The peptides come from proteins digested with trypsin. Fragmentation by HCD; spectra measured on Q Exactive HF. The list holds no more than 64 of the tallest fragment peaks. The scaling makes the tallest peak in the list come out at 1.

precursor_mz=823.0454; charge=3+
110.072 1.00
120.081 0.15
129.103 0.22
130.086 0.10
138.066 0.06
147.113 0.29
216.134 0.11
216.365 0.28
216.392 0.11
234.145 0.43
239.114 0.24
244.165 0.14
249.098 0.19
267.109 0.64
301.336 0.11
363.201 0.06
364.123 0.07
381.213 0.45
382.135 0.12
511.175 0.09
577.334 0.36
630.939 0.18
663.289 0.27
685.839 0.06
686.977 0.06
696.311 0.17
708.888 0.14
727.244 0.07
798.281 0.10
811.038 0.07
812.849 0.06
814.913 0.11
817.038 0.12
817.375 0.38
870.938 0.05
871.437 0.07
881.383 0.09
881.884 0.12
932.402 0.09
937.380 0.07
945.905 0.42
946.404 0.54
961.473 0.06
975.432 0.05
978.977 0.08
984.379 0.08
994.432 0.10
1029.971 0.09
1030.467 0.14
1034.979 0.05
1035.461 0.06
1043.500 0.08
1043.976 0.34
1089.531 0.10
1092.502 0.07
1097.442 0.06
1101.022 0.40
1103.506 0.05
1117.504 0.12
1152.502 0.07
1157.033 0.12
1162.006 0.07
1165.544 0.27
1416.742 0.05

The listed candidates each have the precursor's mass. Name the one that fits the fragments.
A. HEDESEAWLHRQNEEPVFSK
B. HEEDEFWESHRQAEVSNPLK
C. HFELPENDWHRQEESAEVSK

A, i.e. HEDESEAWLHRQNEEPVFSK. b and y ions with a match: 23 for A, 6 for B and 4 for C.

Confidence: 99%
Identified fragments:
110.072	immonium H
267.109	b2
946.404	b15²⁺+i
381.213	y3
234.145	y2
945.905	b15²⁺
1101.022	y18²⁺
817.375	precursor-NH3³⁺
577.334	y5
1043.976	b17²⁺
147.113	y1
1165.544	y19²⁺
239.114	a2
129.103	y1-H2O
249.098	b2-H2O
120.081	immonium F
817.038	precursor-H2O³⁺
382.135	b3
1117.504	b18²⁺
1157.033	y19-NH3²⁺
881.884	b14²⁺+i
216.134	y2-H2O
994.432	b16²⁺
798.281	b7
130.086	y1-NH3
881.383	b14²⁺
511.175	b4
978.977	y16²⁺
1043.500	y17²⁺
984.379	b8
1092.502	y18-NH3²⁺
937.380	b15-NH3²⁺
871.437	y14²⁺+i
1152.502	b19-NH3²⁺
364.123	b6²⁺
727.244	b6
1035.461	b17-NH3²⁺
1097.442	b9
363.201	y3-H2O
685.839	y11²⁺
870.938	y14²⁺
1034.979	b17-H2O²⁺